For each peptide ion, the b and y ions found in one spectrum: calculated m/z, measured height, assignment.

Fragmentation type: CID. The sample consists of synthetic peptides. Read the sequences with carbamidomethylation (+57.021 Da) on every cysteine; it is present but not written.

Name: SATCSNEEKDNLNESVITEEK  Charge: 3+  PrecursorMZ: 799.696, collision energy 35
260.12 2 b3
276.16 10 y2
405.20 14 y3
420.15 5 b4
467.74 19 y8++
506.25 64 y4
507.19 17 b5
524.76 10 y9++
581.30 10 y10++
618.74 14 b11++
619.33 90 y5
621.23 17 b6
638.33 10 y11++
675.29 86 b12++
695.84 2 y12++
718.40 43 y6
732.31 43 b13++
750.27 19 b7
759.89 19 y13++
805.43 64 y7
824.41 24 y14++
840.34 17 b15++
879.31 14 b8
888.93 24 y15++
889.88 29 b16++
934.47 69 y8
945.95 38 y16++
989.47 67 y17++
996.94 12 b18++
1007.41 7 b9
1048.52 100 y9
1061.47 26 b19++
1069.48 55 y18++
1120.01 45 y19++
1122.44 12 b10
1125.99 17 b20++
1155.52 2 y20++
1161.60 10 y10
1236.48 10 b11
1349.56 12 b12

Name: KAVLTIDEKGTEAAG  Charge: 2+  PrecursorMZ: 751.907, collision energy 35
299.21 13 b3
347.16 2 y4
371.23 2 b7++
381.69 1 y8++
412.29 40 b4
439.20 2 y9++
448.20 3 y5
495.74 20 y10++
499.80 2 b9++
505.23 5 y6
513.34 24 b5
528.31 8 b10++
546.26 3 y11++
578.83 10 b11++
602.81 7 y12++
626.42 53 b6
633.32 20 y7
643.35 33 b12++
652.34 18 y13++
678.87 56 b13++
687.86 21 y14++
714.39 100 b14++
741.45 28 b7
762.36 35 y8
870.49 27 b8
877.39 49 y9
990.47 45 y10
998.59 31 b9
1055.61 6 b10
1091.52 64 y11
1156.66 9 b11
1204.61 33 y12
1285.70 5 b12
1303.67 15 y13
1356.74 2 b13
1374.71 17 y14

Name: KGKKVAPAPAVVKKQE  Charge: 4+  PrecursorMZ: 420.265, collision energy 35
148.06 3 y1
186.12 2 b2
221.66 3 b4++
266.66 2 y4++
267.83 2 y7+++
271.19 4 b5++
276.12 2 y2
293.19 7 b9+++
300.18 8 y8+++
306.71 23 b6++
314.22 7 b3
316.19 5 y5++
316.87 22 b10+++
349.89 1 b11+++
355.24 2 b7++
356.21 100 y10+++
365.73 5 y6++
379.89 17 y11+++
382.92 5 b12+++
390.76 6 b8++
401.25 4 y7++
404.21 12 y3
425.62 3 b13+++
439.28 3 b9++
442.31 8 b4
449.77 73 y8++
455.61 5 y13+++
468.31 6 b14+++
474.80 17 b10++
485.29 20 y9++
498.31 4 y14+++
511.00 23 b15+++
517.32 100 y15+++
524.34 21 b11++
532.31 14 y4
533.82 96 y10++
541.38 3 b5
569.33 22 y11++
573.87 2 b12++
612.42 7 b6
618.87 13 y12++
631.38 12 y5
637.92 2 b13++
682.92 4 y13++
701.97 2 b14++
730.45 3 y6
780.51 1 b8
801.48 2 y7
898.54 6 y8

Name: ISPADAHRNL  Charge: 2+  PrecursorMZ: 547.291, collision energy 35
201.12 1 b2
402.25 4 y3
447.23 100 y8++
481.74 8 b9++
490.75 17 y9++
539.30 16 y4
610.34 4 y5
692.34 1 b7
725.37 4 y6
796.41 1 y7
848.44 1 b8
893.46 6 y8

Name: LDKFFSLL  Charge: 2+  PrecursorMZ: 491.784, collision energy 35
229.12 17 b2
245.19 10 y2
332.22 12 y3
357.21 7 b3
369.69 2 b6++
377.73 3 y6++
426.24 22 b7++
435.24 1 y7++
479.29 9 y4
504.28 8 b4
626.35 9 y5
651.35 37 b5
738.38 25 b6
754.45 57 y6
851.47 100 b7
869.48 20 y7

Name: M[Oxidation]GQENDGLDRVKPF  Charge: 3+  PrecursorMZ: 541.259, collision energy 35
196.12 1 y3++
205.06 6 b2
263.14 17 y2
323.71 7 y5++
333.12 9 b3
381.22 5 y6++
437.76 2 y7++
462.17 15 b4
466.27 58 y8++
490.30 12 y4
523.79 36 y9++
566.74 2 b10++
576.21 1 b5
580.81 33 y10++
616.27 4 b11++
645.33 100 y11++
646.40 15 y5
680.32 5 b12++
691.24 18 b6
709.36 26 y12++
728.85 11 b13++
737.87 46 y13++
748.26 8 b7
761.43 2 y6
931.54 2 y8